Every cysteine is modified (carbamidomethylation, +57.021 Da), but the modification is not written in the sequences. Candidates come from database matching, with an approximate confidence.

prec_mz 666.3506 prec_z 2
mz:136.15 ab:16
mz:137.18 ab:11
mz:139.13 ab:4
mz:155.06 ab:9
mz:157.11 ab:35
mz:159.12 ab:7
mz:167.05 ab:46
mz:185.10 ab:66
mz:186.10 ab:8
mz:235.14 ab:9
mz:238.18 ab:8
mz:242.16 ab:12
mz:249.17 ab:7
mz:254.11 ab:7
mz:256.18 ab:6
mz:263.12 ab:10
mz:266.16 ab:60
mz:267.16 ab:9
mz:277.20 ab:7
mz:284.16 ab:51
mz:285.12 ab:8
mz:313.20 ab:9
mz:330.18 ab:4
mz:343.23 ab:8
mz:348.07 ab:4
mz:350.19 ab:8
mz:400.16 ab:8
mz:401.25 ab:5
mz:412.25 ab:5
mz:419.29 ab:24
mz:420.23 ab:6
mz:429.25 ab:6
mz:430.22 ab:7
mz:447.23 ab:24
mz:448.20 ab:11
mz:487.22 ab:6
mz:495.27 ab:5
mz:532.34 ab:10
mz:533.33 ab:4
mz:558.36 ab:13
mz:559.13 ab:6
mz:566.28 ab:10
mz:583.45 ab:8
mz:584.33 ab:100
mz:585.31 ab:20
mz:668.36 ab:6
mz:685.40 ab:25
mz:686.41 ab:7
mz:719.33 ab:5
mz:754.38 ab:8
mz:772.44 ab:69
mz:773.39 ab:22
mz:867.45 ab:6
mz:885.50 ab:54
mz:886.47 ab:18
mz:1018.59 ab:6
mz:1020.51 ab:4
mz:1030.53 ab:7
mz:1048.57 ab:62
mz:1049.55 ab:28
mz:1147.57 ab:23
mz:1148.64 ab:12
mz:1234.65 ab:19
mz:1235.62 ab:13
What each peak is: y(1) at 155.06, y(2) at 242.16, y(3) at 313.20, y(4) at 400.16, y(5) at 487.22, y(6) at 584.33, y(7) at 685.40, y(7)^2 at 343.23, y(8) at 772.44, y(9) at 885.50, y(10) at 1048.57, y(11) at 1147.57, y(12) at 1234.65, b(2) at 185.10, b(3) at 284.16, b(4) at 447.23, y(6)-H2O at 566.28, y(7)-NH3 at 668.36, y(8)-H2O at 754.38, y(9)-H2O at 867.45, y(10)-H2O at 1030.53, b(2)-H2O at 167.05, b(3)-H2O at 266.16, b(4)-H2O at 429.25, b(4)-NH3 at 430.22, a(2) at 157.11, a(3) at 256.18, a(4) at 419.29, a(5) at 532.34, immonium Y at 136.15, y(6) M+1 at 585.31, y(7) M+1 at 686.41, y(8) M+1 at 773.39, y(9) M+1 at 886.47, y(10) M+1 at 1049.55, y(11) M+1 at 1148.64, y(12) M+1 at 1235.62
Interpretation: PSVYLSTPSSASK(+8.01) (99%)
Cleavages seen: 12 of 12 | Protein match: CD2-associated protein (CD2AP, Q9Y5K6) | Protein positions: 545-557 | Protein's organism: Homo sapiens | Observed mass: 1330.687 Da

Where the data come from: The sample derives from Homo sapiens. Measurements were performed with Orbitrap Fusion as the instrument. MS2 resolution: low (0.5 m/z tolerance).